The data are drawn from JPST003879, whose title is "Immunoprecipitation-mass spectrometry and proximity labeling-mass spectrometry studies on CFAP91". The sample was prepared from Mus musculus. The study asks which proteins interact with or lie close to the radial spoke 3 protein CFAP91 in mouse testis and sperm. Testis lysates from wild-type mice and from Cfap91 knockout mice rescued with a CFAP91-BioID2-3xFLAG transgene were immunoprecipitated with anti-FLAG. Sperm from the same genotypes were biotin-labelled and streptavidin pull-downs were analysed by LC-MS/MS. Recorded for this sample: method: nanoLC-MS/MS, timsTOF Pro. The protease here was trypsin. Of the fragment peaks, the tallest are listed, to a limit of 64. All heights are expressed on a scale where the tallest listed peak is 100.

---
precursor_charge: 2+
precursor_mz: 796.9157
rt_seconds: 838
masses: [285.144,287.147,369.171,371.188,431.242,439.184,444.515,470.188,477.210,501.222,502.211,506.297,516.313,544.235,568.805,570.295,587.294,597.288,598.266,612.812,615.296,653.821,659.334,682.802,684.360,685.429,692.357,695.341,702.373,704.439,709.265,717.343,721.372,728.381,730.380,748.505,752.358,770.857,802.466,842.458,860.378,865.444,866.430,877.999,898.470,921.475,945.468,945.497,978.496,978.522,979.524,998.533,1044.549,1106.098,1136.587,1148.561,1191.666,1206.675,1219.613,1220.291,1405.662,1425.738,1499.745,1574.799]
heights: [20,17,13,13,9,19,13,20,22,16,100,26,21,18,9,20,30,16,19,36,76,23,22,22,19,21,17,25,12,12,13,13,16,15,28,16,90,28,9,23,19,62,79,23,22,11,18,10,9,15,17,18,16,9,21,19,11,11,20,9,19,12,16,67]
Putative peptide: (cam)-LDTDILLGSTC(cam)SLK
Match confidence: very weak, 35%
Next best: another sequence or form [moderate, 65%]
Neutral mass: 1591.817 Da
Peak assignments:
- y6, 695.341
- y7, 752.358
- y8, 865.444
- y9, 978.522
- b4, 502.211
- b5, 615.296
- b6, 728.381
- b8, 898.470
- y13-NH3, 1405.662
- b3-H2O, 369.171
- b5-H2O, 597.288
- y9 M+1, 979.524